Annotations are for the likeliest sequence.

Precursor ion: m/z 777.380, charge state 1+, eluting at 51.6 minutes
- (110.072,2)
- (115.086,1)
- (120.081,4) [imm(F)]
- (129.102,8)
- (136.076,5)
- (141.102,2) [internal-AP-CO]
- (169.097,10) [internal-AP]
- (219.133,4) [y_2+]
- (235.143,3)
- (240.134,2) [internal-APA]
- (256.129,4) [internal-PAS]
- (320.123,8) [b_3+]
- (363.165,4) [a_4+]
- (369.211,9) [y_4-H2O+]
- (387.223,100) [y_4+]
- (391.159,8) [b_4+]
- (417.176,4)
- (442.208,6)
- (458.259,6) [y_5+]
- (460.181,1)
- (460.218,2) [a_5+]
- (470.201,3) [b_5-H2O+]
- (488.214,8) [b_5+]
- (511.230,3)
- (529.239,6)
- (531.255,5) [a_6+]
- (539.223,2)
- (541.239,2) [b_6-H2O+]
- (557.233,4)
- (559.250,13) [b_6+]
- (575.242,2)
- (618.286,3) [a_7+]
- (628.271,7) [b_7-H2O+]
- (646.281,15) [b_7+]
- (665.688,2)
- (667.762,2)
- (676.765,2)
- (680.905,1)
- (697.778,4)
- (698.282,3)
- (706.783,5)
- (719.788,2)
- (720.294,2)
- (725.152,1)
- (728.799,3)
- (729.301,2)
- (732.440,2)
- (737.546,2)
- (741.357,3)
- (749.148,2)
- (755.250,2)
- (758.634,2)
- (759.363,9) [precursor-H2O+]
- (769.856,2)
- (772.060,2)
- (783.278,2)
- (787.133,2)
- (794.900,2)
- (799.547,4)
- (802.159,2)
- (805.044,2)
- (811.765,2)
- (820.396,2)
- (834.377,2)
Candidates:
#1 FGDAPASL (very high)
Theoretical neutral mass: 776.3705 Da
Matched intensity: 68%
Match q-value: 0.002
Protein match: Metaxin-1 (MTX1, Q13505)
Species: Homo sapiens
Precursor neutral mass: 776.373 Da
Residues the ladder does not order: F1-D3

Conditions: Sampled organism(s): Homo sapiens. Conditions of this sample: strain: C8166; material: T cell line cells; treatment: uninfected; extract: HLA class I-bound peptides (W6/32 immunoprecipitation). The peptides under study were measured in the absence of a protease digestion step. MS used: Orbitrap Fusion Lumos.